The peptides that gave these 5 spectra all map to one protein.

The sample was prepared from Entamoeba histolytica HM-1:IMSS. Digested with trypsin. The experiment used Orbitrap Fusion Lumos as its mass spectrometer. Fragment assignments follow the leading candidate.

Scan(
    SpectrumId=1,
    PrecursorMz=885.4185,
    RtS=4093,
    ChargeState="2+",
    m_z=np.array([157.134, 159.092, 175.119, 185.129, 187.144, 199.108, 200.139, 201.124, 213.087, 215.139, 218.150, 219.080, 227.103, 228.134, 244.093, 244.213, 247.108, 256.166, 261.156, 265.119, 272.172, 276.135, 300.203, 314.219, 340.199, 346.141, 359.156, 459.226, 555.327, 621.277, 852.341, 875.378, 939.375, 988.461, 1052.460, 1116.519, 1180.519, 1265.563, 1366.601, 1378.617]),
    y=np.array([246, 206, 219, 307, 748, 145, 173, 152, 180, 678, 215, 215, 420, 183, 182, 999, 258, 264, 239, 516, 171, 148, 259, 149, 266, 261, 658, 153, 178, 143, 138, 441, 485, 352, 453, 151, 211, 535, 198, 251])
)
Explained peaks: y(1) (175.119), y(5) (621.277), y(7) (852.341), y(8) (939.375), y(9) (1052.460), y(10) (1180.519), b(2) (215.139), y(8)-CH4SO (875.378), y(9)-CH4SO (988.461), y(10)-CH4SO (1116.519), y(12)-CH4SO (1378.617), a(2) (187.144)
Sequence: TLLDFQLSC(cam)ANQGM(ox)R 99%

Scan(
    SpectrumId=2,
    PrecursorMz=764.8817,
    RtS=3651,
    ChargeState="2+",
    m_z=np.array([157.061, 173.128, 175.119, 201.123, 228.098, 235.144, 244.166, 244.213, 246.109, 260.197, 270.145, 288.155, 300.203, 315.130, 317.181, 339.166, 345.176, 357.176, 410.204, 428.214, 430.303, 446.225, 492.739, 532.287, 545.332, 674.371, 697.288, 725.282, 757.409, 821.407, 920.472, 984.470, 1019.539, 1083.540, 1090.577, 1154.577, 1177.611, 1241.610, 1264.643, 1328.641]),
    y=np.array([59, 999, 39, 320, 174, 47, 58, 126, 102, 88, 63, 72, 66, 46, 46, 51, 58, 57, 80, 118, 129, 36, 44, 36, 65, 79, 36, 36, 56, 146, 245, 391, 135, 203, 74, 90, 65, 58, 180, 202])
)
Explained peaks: y(2) (260.197), y(4) (430.303), y(5) (545.332), y(6) (674.371), y(7) (821.407), y(8) (984.470), y(8)++ (492.739), y(9) (1083.540), y(10) (1154.577), y(11) (1241.610), y(12) (1328.641), b(2) (201.123), b(3) (288.155), b(5) (446.225), y(7)-CH4SO (757.409), y(8)-CH4SO (920.472), y(9)-CH4SO (1019.539), y(10)-CH4SO (1090.577), y(11)-CH4SO (1177.611), y(12)-CH4SO (1264.643), b(3)-H2O (270.145), b(4)-H2O (357.176), b(5)-H2O (428.214), a(2) (173.128), int SSA-H2O (228.098), int SSA (246.109), int SSAV (345.176)
Sequence: SISSAVYM(ox)EDGILK 99%

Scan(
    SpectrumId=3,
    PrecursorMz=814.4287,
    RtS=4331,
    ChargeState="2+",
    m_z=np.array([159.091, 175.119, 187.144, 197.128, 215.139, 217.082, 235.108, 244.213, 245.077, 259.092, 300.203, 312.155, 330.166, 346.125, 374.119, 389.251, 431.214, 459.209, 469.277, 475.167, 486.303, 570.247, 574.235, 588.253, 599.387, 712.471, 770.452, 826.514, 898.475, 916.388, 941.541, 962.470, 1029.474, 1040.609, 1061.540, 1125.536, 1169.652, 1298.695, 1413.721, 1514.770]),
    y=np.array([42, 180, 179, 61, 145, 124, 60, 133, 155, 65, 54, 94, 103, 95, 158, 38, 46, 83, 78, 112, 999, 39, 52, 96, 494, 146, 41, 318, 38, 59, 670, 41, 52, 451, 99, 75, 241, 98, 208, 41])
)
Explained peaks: y(1) (175.119), y(3) (389.251), y(4) (486.303), y(5) (599.387), y(6) (712.471), y(7) (826.514), y(8) (941.541), y(9) (1040.609), y(10) (1169.652), y(11) (1298.695), y(12) (1413.721), y(13) (1514.770), b(2) (215.139), b(3) (330.166), b(4) (459.209), b(5) (588.253), b(8) (916.388), b(9) (1029.474), y(4)-NH3 (469.277), b(2)-H2O (197.128), b(3)-H2O (312.155), b(10)-NH3 (1125.536), a(2) (187.144), a(4) (431.214), int TD (217.082), int DE (245.077), int EE (259.092), int TDE (346.125), int DEE (374.119), int TDEE (475.167)
Sequence: LTDEEVDNILPTLR 99%

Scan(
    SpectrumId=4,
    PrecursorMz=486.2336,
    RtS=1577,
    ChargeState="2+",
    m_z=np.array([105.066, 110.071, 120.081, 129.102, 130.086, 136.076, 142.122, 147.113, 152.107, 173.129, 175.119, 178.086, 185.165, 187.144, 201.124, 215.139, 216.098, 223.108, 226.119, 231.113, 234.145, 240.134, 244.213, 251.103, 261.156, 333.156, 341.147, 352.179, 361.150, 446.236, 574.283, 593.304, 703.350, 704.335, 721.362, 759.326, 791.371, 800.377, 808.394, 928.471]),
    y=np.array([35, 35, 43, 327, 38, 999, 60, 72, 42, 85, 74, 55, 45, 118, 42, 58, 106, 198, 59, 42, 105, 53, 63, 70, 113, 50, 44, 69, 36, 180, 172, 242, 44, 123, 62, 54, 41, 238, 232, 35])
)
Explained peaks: y(1) (147.113), y(2) (261.156), y(4) (446.236), y(5) (593.304), y(6) (721.362), y(7) (808.394), b(2) (251.103), y(1)-H2O (129.102), y(1)-NH3 (130.086), y(6)-NH3 (704.335), y(7)-NH3 (791.371), b(3)-H2O (361.150), a(2) (223.108), int SQ (216.098), int QFG (333.156), F immonium (120.081), Y immonium (136.076)
Sequence: YSQFGQNK 99%

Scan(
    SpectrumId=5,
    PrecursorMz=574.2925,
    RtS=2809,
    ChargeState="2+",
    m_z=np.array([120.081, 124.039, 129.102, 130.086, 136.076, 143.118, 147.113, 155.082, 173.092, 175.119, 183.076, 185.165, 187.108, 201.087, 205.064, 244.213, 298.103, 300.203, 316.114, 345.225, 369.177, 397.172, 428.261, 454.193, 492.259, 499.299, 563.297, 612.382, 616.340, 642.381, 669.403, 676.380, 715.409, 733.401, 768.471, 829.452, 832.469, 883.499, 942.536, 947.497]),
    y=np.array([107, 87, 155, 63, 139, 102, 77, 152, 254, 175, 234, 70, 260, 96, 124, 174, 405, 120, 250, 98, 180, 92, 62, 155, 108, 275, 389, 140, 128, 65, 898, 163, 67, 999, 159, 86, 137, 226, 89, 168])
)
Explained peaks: y(1) (175.119), y(3) (345.225), y(4) (492.259), y(5) (563.297), y(6) (676.380), y(7) (733.401), y(8) (832.469), y(9) (947.497), b(2) (201.087), b(3) (316.114), y(4)-CH4SO (428.261), y(5)-CH4SO (499.299), y(6)-CH4SO (612.382), y(7)-CH4SO (669.403), y(8)-CH4SO (768.471), y(9)-CH4SO (883.499), b(2)-H2O (183.076), b(3)-H2O (298.103), b(4)-H2O (397.172), b(5)-H2O (454.193), a(2) (173.092), int M(ox)G (205.064)
Sequence: EADVGLAM(ox)GIR 99%

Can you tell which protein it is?
Calcium-transporting ATPase (EHI_030830, C4M1F1).

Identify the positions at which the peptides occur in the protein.
YSQFGQNK (74-81), SISSAVYMEDGILK (463-476), TLLDFQLSCANQGMR (567-581), LTDEEVDNILPTLR (677-690), EADVGLAMGIR (729-739).

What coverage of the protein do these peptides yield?
They cover 6% of the protein, 62 of its 1026 residues.